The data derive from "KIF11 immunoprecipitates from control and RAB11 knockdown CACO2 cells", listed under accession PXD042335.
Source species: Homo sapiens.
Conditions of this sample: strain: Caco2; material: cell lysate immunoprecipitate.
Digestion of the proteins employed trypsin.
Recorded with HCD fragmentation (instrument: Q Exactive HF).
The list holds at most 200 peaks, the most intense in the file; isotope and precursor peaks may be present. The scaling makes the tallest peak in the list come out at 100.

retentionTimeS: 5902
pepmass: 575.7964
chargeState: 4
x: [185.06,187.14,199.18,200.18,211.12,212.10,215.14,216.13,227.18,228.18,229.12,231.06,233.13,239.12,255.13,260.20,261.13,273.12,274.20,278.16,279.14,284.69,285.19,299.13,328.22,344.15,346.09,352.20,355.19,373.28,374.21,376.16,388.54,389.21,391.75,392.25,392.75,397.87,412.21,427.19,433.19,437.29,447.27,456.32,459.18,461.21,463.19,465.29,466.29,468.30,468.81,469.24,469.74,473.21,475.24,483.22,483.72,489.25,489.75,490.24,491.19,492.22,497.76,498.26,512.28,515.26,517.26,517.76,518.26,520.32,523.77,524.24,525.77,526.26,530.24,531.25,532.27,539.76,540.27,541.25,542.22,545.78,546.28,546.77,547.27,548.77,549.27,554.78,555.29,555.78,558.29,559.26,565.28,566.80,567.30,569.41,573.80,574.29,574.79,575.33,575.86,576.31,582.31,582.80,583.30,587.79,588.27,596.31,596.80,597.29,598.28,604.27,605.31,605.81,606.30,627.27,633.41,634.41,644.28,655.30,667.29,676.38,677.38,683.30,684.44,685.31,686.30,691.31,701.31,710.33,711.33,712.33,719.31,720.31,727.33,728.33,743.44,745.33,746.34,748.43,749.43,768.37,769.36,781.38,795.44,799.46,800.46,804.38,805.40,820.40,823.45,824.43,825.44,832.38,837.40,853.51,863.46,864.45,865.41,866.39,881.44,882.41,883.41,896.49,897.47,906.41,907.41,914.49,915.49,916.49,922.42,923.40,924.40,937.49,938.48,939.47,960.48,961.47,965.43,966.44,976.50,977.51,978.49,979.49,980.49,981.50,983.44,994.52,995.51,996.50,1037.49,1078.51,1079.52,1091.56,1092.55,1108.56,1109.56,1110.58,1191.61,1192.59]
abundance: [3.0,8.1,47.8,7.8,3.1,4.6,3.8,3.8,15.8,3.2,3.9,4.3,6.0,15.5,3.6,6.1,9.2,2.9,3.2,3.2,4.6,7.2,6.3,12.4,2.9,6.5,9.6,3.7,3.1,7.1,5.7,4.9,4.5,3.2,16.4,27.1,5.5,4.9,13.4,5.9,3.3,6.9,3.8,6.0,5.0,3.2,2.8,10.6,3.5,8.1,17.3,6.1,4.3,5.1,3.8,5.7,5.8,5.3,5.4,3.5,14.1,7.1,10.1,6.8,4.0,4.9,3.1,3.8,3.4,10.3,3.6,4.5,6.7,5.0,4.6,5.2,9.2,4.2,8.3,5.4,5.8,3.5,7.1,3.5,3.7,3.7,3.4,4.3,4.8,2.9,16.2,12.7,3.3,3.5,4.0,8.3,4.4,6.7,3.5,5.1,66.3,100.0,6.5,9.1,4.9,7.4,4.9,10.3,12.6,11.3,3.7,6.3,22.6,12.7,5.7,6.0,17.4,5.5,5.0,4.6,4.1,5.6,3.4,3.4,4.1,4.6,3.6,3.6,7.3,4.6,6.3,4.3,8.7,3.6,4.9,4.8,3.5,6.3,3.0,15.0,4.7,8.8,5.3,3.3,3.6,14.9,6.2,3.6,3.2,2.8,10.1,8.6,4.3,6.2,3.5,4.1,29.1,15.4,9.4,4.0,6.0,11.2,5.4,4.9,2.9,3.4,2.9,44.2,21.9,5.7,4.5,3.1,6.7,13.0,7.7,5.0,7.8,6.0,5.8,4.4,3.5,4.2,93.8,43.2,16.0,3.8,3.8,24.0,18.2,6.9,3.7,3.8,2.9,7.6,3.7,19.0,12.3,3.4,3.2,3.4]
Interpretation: IITHPNFNGNTLDN(deam)DIM(ox)LIK
Certainty: 99%
Chemical formula: C101H162N26O33S
Monoisotopic mass: 2299.1518 Da
Share of listed intensity explained: 47%
Bond coverage: 16 of 19
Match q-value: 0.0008
Protein: Trypsin (P00761)
Location: 78-97
Protein's organism: Sus scrofa
Precursor neutral mass: 2299.156 Da
Matched peaks:
187.14 y3^2
199.18 a2
200.18 a2 isotope
212.10 internal-PN
215.14 internal-IT
227.18 b2
228.18 b2 isotope
229.12 internal-LD
231.06 internal-DN(deam)
233.13 internal-IM(ox)-CO
239.12 internal-TH
260.20 y2
261.13 internal-IM(ox)
273.12 internal-GNT
328.22 b3
344.15 internal-LDN(deam)
346.09 internal-DN(deam)D
352.20 internal-ITH
373.28 y3
374.21 internal-IM(ox)L
376.16 internal-NFN
433.19 internal-NFNG
437.29 a4
447.27 b4-H2O
456.32 y4-CH4SO
459.18 internal-LDN(deam)D
465.29 b4
466.29 b4 isotope
489.25 b9-NH3^2
489.75 y8^2
491.19 internal-N(deam)DIM(ox)
497.76 b9^2
498.26 b9^2 isotope
520.32 y4
530.24 internal-PNFNG
545.78 b10-H2O^2
546.28 b10-NH3^2
554.78 b10^2
569.41 y5-CH4SO
596.31 b11-H2O^2
605.31 b11^2
605.81 b11^2 isotope
633.41 y5
634.41 y5 isotope
644.28 internal-PNFNGN
676.38 b6
677.38 b6 isotope
684.44 y6-CH4SO
748.43 y6
749.43 y6 isotope
768.37 b14-NH3^2
799.46 y7-CH4SO
800.46 y7-CH4SO isotope
804.38 y14-NH3^2
823.45 b7
863.46 y7
914.49 y8-CH4SO
915.49 y8-CH4SO isotope
937.49 b8
960.48 y8-H2O
976.50 b9-H2O
977.51 b9-H2O isotope
978.49 y8
979.49 y8 isotope
980.49 y8 2nd isotope
994.52 b9
1037.49 y18^2
1091.56 y9
1108.56 b10
1109.56 b10 isotope
1191.61 b11-H2O
1192.59 b11-NH3